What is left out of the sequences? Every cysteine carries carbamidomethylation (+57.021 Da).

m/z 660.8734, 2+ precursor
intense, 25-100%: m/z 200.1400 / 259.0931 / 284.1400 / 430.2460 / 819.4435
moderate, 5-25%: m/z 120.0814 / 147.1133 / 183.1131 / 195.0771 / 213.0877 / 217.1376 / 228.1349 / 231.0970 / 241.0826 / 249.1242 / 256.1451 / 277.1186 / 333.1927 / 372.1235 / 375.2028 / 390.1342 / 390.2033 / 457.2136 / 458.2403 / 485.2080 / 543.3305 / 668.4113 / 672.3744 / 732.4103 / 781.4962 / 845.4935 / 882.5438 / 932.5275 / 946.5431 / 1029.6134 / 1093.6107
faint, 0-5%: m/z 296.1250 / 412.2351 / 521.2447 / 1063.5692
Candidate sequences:
1. NLFTLPIM[+15.9949]LSR, probability 90%
Modified residues: oxidation on M8; Matched intensity: 32%; Order taken from the database: N1-L2, P6-R11
Assigned peaks:
732.4103,y6
845.4935,y7
946.5431,y8
1093.6107,y9
228.1349,b2
375.2028,b3
668.4113,y6-CH4SO
781.4962,y7-CH4SO
882.5438,y8-CH4SO
1029.6134,y9-CH4SO
458.2403,b4-H2O
200.1400,a2
120.0814,Imm-F

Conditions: Digestion enzyme: trypsin. Data were collected with HCD fragmentation on Q Exactive HF-X.